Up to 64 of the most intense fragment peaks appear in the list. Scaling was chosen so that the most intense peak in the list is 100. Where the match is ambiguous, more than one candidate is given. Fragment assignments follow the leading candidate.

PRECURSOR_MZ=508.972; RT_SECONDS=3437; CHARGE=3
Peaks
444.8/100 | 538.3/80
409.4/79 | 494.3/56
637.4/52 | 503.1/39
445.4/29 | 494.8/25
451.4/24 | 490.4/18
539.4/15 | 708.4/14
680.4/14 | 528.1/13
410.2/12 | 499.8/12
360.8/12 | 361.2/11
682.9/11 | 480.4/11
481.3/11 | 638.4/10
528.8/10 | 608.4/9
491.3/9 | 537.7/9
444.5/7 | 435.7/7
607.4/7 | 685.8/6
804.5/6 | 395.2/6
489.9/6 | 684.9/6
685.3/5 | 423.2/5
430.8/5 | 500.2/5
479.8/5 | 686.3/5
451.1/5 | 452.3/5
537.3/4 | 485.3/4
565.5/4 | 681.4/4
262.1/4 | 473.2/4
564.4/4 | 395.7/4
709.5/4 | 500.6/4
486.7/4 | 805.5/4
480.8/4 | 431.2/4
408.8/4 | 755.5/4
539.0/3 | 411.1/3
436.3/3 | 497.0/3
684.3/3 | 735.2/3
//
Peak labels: 451.4 = y1+ +K(+304.21), 538.3 = y2+ +S, 637.4 = y3+ +V, 708.4 = y4+ +A, 423.2 = y5++ +H, 565.5 = b2+ +(+304.21)-LF, 680.4 = b3+ +D, 409.4 = b4++ +H, 444.8 = b5++ +A, 494.3 = b6++ +V, 537.7 = b7++ +S, 528.8 = b7-H2O++, 503.1 = precursor-H2O+++, 452.3 = y1+ isotope, 638.4 = y3+ isotope, 681.4 = b3+ isotope, 709.5 = y4+ isotope
Call: (+304.21)-LFDHAVSK(+304.21) 98%
Calculated mass: 1523.8957 Da | Species: Homo sapiens | Precursor neutral mass: 1523.894 Da | Order not shown by the fragments: L1-F2

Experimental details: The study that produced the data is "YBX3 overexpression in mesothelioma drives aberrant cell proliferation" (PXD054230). Species: Homo sapiens. Sample conditions: material: cultured cells; mixed conditions: mesothelioma patient-derived cell lines 7T, 8T, 13T and healthy primary control cells. The digest was prepared with trypsin. Instrument: Orbitrap Fusion Lumos, CID. Expect fragment mass errors of up to 0.5 m/z.